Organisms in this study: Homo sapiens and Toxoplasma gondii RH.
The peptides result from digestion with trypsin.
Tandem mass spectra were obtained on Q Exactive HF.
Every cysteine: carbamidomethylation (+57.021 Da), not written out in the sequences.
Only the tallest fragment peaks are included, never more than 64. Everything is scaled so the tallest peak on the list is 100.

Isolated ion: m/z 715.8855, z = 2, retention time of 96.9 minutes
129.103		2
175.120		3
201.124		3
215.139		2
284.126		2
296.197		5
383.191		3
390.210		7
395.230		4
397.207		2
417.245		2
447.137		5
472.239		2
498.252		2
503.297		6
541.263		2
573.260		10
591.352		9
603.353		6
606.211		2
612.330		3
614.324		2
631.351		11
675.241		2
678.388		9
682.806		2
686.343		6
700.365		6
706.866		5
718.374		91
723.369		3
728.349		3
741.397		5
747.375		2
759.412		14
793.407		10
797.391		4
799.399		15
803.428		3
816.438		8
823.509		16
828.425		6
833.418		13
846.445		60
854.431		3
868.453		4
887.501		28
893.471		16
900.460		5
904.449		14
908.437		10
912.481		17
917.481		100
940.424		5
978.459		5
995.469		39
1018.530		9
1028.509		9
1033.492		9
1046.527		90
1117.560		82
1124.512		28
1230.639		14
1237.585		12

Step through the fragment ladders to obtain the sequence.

The precursor m/z of 715.8855 at charge 2+ translates to a neutral mass of 1429.756 Da.

y series (read from the C-terminus; start 19.018, water plus a proton):
y1 175.120: +156.102 = R
y? 390.210: +215.090 = maybe N + T, or Q + S; order not shown
y? 503.297: +113.087 = L/I
y? 631.351: +128.054 = Q
y? 759.412: +128.061 = Q
y? 846.445: +87.033 = S
y? 917.481: +71.036 = A
y? 1046.527: +129.046 = E
y? 1117.560: +71.033 = A
y? 1230.639: +113.079 = L/I
Difference between MH+ and the last y ion: 200.12 = maybe L/I + S, or T + V; order not shown

Together the steps give {200.12}LAEASQQL{215.090}R, with each open stretch written as its mass. I and L are not distinguished.

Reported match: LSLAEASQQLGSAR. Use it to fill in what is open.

- LS: calculated 200.116, observed 200.12
- GSA: calculated 215.091, observed 215.090
Total: 1429.753 Da calculated, 1429.756 Da from the precursor.

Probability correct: 0.99
Fragment assignments: 175.120 y1, 201.124 b2, 296.197 b3-H2O, 390.210 y4, 503.297 y5, 614.324 y6-NH3, 631.351 y6, 741.397 y7-H2O, 759.412 y7, 828.425 y8-H2O, 846.445 y8, 900.460 y9-NH3, 917.481 y9, 1028.509 y10-H2O, 1046.527 y10, 1117.560 y11, 1230.639 y12